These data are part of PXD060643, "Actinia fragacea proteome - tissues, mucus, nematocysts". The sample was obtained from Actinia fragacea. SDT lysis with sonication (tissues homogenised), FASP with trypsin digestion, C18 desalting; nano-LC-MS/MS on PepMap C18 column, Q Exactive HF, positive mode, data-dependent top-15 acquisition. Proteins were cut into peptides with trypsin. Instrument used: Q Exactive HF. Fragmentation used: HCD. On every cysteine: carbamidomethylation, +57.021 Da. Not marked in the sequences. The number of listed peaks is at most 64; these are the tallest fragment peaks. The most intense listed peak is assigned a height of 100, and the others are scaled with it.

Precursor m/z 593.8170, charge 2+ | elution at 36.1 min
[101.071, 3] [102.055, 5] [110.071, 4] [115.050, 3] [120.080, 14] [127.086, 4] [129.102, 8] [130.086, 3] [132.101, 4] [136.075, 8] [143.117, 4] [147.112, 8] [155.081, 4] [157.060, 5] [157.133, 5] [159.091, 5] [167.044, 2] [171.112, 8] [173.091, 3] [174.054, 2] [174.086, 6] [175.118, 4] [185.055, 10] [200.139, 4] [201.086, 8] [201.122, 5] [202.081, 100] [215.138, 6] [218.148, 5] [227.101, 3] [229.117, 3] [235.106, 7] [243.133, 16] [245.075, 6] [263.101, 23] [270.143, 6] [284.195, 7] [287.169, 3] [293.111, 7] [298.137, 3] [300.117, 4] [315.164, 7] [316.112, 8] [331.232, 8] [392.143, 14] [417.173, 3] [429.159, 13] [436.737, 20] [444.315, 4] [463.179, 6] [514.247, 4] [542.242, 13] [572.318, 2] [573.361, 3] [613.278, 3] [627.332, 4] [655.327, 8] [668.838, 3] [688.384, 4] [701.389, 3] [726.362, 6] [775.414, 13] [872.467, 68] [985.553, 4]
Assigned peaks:
ion	m/z
y1	147.112
y2	218.148
y3	331.232
y4	444.315
y5	573.361
y6	688.384
y7	775.414
y8	872.467
y8^2	436.737
y9	985.553
b2	202.081
b3	315.164
y1-H2O	129.102
y1-NH3	130.086
y2-H2O	200.139
y2-NH3	201.122
b2-NH3	185.055
b3-NH3	298.137
a2	174.086
a3	287.169
int(EI-CO)	215.138
int(EI)	243.133
int(DE)	245.075
int(PSD)	300.117
int(PSDE)	429.159
int(PSDEI)	542.242
int(PSDEIL)	655.327
imm(E)	102.055
Putative peptide: SNLPSDEILAK
Probability: 99%
PTMs: none; Calculated mass: 1185.6241 Da; Precursor mass error: -3.9 ppm; Backbone bonds with an ion: 9 of 10; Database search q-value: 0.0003; Source protein: Copper transport protein ATOX1 (LOC116308773, A0A6P8J5W7); Protein positions: 46-56; Precursor neutral mass: 1185.619 Da; Order not fixed by the main ion series: S1-N2